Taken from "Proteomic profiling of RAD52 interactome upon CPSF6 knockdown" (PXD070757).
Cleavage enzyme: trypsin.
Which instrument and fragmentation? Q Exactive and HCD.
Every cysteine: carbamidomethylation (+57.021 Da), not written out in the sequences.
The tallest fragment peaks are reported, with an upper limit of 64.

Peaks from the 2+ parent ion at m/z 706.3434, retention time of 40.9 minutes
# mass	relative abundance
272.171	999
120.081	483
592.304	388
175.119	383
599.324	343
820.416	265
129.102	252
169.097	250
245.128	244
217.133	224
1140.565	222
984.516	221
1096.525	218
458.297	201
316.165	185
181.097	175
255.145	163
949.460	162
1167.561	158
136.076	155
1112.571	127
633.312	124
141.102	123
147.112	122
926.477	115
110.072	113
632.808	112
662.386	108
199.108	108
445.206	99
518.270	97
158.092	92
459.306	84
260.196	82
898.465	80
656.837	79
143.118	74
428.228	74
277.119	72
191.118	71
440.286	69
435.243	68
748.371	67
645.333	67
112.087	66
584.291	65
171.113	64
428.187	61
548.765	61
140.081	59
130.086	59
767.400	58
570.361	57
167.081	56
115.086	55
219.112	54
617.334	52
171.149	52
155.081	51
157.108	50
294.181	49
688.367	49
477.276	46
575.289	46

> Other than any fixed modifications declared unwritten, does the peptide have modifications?
No, nothing to report.

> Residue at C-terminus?
That is aspartate (D).

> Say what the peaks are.
y5	592.304
y7	820.416
y8	949.460
y9	1096.525
y9^2	548.765
y10	1167.561
y11^2	632.808
b2	245.128
b3	316.165
a2	217.133
int. PAFE	445.206
imm. R-17	112.087
imm. F	120.081
y11^2 isotope	633.312

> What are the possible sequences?
1) FPAFELDSSKRD, 0.99